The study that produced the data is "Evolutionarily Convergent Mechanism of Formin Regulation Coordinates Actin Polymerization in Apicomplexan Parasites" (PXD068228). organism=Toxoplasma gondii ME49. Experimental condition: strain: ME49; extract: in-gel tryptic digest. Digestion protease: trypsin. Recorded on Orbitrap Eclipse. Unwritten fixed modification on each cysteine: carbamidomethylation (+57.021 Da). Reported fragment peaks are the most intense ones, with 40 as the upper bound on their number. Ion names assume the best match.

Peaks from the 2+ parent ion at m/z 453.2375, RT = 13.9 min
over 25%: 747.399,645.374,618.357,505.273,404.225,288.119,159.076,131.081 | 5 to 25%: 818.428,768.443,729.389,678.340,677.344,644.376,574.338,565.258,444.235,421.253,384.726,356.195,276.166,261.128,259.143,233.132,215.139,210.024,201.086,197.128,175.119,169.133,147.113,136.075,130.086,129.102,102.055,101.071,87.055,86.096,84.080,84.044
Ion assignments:
84.044 → imm E-H2O
86.096 → imm L/I
102.055 → imm E
131.081 → a2
159.076 → b2
175.119 → y1
197.128 → internal LT-H2O
201.086 → internal AE
215.139 → internal LT
259.143 → y2-NH3
276.166 → y2
288.119 → b3
404.225 → y4
444.235 → precursor-H2O++
505.273 → y5
618.357 → y6
729.389 → y7-H2O
747.399 → y7
Possible peptides:
1. SAELTGATR | 0.99
Mods: none
Theoretical neutral mass: 904.4614 Da
From protein: Transmembrane protein (TGME49_204340, S8F2P8)
Species: Toxoplasma gondii
Order not fixed by the main ion series: S1-A2, G6-A7